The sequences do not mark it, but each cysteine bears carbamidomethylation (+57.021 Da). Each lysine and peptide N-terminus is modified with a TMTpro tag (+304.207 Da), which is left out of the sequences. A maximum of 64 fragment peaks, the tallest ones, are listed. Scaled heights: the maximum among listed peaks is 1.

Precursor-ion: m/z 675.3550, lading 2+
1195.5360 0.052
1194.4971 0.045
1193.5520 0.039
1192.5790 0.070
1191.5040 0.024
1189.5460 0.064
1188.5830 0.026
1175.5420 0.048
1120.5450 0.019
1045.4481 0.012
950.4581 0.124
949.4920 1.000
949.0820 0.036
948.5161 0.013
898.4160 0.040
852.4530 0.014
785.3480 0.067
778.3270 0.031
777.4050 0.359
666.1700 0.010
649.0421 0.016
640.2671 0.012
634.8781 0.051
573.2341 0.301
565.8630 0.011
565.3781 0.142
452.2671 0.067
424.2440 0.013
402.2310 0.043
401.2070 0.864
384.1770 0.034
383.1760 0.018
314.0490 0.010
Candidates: {"FLPDGDPER": "90%"}
PTMs: only the fixed ones
Chemical formula: C54[13C]7H93N13[15N]2O19
Theoretical neutral mass: 1348.6948 Da
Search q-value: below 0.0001
From protein: 6-phosphogluconolactonase (pgl, A0A291Q556)
Protein positions: 78-86
Protein's organism: Streptomyces formicae
Precursor neutral mass: 1348.695 Da
Order not shown by the fragments: P3-D6, P7-E8
Peak identities: y3 (401.2070), y7 (785.3480), y8 (898.4160), b1 (452.2671), b2 (565.3781), b6 (949.4920), b8 (1175.5420), y3-NH3 (384.1770)

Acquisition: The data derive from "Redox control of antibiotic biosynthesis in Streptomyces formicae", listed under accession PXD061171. The analysed material came from Streptomyces formicae. Proteins were digested with trypsin. Instrument: Orbitrap Eclipse, CID.